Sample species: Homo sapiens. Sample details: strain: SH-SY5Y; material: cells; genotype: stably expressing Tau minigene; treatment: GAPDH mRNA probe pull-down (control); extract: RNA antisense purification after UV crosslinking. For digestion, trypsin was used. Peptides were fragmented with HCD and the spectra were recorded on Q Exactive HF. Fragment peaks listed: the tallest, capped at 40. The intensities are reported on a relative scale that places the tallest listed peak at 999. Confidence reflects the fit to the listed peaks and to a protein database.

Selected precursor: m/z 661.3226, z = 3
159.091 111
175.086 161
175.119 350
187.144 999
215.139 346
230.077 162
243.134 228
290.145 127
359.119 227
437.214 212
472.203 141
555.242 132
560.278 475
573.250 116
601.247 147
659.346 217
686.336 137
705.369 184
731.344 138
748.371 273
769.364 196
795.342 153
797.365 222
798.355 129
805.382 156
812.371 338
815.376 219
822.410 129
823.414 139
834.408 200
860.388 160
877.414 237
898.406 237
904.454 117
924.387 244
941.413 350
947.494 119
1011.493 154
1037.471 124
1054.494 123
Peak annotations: {"175.119": "y(1)", "187.144": "a(2)", "215.139": "b(2)", "230.077": "ND internal", "243.134": "EL internal", "290.145": "y(2)", "359.119": "NDE internal", "437.214": "y(3)", "472.203": "LNDE internal", "555.242": "b(5)-H2O", "573.250": "b(5)", "686.336": "b(6)", "748.371": "y(6)-CH4SO", "795.342": "y(6)-NH3", "797.365": "b(7)-H2O", "798.355": "b(7)-NH3", "812.371": "y(6)", "815.376": "b(7)", "877.414": "y(7)-CH4SO", "924.387": "y(7)-NH3", "941.413": "y(7)", "1037.471": "y(8)-NH3", "1054.494": "y(8)"}
Peptide matches:
* TLNDELEIIEGM(ox)K(carb)FDR	0.90
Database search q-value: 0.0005 | Source protein: 60 kDa heat shock protein, mitochondrial (HSPD1, P10809) | Position in protein: 206-221 | Protein's organism: Homo sapiens | Order not shown by the fragments: T1-L2, N3-E5, G11-K13